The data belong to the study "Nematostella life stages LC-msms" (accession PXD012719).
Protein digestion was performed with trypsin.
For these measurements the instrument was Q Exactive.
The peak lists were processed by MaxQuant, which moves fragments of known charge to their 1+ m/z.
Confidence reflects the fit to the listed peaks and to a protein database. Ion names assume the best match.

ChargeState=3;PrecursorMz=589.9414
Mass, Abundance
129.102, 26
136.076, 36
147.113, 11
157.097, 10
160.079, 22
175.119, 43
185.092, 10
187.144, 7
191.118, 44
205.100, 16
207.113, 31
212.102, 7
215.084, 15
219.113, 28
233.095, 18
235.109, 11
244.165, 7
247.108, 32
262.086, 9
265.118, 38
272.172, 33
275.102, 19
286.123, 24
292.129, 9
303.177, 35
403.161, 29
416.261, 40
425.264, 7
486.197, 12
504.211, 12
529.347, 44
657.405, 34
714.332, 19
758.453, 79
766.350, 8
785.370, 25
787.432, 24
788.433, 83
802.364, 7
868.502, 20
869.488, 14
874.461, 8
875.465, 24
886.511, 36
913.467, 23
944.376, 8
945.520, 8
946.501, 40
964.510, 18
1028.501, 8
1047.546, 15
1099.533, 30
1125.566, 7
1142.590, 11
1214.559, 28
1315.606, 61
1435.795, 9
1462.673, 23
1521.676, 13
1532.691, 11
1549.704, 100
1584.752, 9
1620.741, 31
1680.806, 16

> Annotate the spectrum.
  1549.704 y13+
  1315.606 y11+
  191.118 a2+
  175.119 y1+
  1620.741 y14+
  1099.533 y9+
  1214.559 y10+
  219.113 b2+
  785.370 y6+
  913.467 y7+
  1462.673 y12+
  714.332 y5+
  1532.691 y13-NH3+
  766.350 y13-H2O++
  1028.501 y8+
  802.364 y14-NH3++
  425.264 y3+

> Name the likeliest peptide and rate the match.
{"FASFTDADKAC(cam)EHIR": "99%"}

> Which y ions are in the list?
y1, y3, y5, y6, y7, y8, y9, y10, y11, y12, y13 and y14.

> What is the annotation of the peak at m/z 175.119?
m/z 175.119 is assigned as y1+, that is, the last residue (R), charge 1+.